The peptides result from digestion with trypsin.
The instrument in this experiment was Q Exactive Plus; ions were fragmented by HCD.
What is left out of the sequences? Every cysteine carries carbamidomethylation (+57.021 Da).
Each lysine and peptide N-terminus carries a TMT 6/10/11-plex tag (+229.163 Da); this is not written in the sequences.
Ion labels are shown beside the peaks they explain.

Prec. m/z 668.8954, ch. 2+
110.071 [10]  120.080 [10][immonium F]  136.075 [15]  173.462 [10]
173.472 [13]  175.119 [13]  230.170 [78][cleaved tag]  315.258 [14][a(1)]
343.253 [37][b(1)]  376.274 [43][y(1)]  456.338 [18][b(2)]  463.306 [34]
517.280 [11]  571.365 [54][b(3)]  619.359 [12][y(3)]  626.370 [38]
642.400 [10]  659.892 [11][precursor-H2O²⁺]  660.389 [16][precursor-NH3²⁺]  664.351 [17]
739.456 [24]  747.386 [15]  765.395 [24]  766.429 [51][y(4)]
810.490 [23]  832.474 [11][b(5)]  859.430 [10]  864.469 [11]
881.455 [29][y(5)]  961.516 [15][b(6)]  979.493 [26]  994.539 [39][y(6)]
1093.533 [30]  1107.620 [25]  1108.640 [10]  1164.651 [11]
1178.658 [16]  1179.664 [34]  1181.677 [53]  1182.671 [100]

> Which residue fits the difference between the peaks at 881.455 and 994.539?
Observed 113.084, residue mass 113.084, matched to leucine or isoleucine (L/I).

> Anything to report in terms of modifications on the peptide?
Nope.

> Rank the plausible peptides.
LLDFNEK
Confidence: secure
Likely interfering peptide: EGTFTVDNVALYSK [z=3] - y(2) (463.306); b(3) (517.280); y(3) (626.370); b(4) (664.351); y(4) (739.456); b(5) (765.395); y(5) (810.490); b(6) (864.469); b(7) (979.493); b(8) (1093.533)